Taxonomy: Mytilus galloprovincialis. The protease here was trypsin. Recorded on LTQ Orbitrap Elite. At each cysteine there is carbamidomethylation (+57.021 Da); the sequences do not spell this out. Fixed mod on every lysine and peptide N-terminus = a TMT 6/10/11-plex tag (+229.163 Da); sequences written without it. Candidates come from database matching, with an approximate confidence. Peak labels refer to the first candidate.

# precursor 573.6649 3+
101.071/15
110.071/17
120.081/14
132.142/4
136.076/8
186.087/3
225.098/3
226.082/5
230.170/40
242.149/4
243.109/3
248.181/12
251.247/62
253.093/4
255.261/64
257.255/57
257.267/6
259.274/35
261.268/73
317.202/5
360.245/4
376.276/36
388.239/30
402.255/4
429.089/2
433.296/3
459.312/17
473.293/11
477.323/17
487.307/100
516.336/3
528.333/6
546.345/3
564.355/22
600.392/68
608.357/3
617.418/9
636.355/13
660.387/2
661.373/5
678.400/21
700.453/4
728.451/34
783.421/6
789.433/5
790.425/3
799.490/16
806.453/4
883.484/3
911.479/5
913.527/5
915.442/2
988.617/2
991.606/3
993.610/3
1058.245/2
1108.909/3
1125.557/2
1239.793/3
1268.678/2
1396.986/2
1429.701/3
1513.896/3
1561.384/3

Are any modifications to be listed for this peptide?
Nope.

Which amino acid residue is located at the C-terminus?
Lysine, symbol K.

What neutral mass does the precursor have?
Mass (neutral) 1717.973 Da, computed as (m/z − 1.00728) × 3.

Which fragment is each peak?
376.276: y1 +K
477.323: y2 +T
564.355: y3 +S
678.400: y4 +N
806.453: y5 +Q
317.202: b1 +S
388.239: b2 +A
487.307: b3 +V
600.392: b4 +L
728.451: b5 +Q
799.490: b6 +A
913.527: b7 +N
546.345: y3-H2O
660.387: y4-H2O
661.373: y4-NH3
789.433: y5-NH3
360.245: a2
459.312: a3
700.453: a5
186.087: internal-AN
242.149: internal-LQ
243.109: internal-NQ
101.071: Q immonium
230.170: whole tag

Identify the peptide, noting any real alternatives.
1. SAVLQANQNSTK	99%

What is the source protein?
Transglutaminase 1 (MGAL_10B017019, A0A8B6CJ09), residues 265 to 276.

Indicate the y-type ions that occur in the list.
y1, y2, y3, y4 and y5.

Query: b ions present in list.
b1, b2, b3, b4, b5, b6 and b7.

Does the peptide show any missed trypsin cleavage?
Count: 0.